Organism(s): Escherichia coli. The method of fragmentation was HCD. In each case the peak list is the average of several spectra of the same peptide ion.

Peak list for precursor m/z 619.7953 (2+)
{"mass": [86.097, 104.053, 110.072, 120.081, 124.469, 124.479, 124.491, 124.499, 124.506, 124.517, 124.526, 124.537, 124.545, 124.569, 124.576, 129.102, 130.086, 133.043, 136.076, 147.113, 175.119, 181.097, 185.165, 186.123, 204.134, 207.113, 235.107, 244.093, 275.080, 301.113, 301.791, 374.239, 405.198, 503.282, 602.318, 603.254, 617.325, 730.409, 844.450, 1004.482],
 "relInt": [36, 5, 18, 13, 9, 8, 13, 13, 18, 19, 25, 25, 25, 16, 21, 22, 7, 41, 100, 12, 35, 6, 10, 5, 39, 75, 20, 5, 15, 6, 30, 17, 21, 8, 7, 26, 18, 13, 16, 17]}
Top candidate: AYC[Carbamidomethyl]NLNEGIGK
How sure: very high, 99%
Share of listed intensity explained: 56%
Backbone bonds with an ion: 8 of 10
Protein match: Oxamate carbamoyltransferase subunit AllG (allG, P77129)
Residues: 123-133
Species: Escherichia coli
Order not fixed by the main ion series: A1-Y2, G8-I9
Peaks accounted for: 147.113 y1, 204.134 y2, 374.239 y4, 503.282 y5, 617.325 y6, 730.409 y7, 844.450 y8, 1004.482 y9, 235.107 b2, 129.102 y1-H2O, 130.086 y1-NH3, 186.123 y2-H2O, 207.113 a2, 244.093 int NE, 275.080 int C[Carbamidomethyl]N, 301.113 int NEG, 86.097 imm. L/I, 133.043 imm. C(cam), 136.076 imm. Y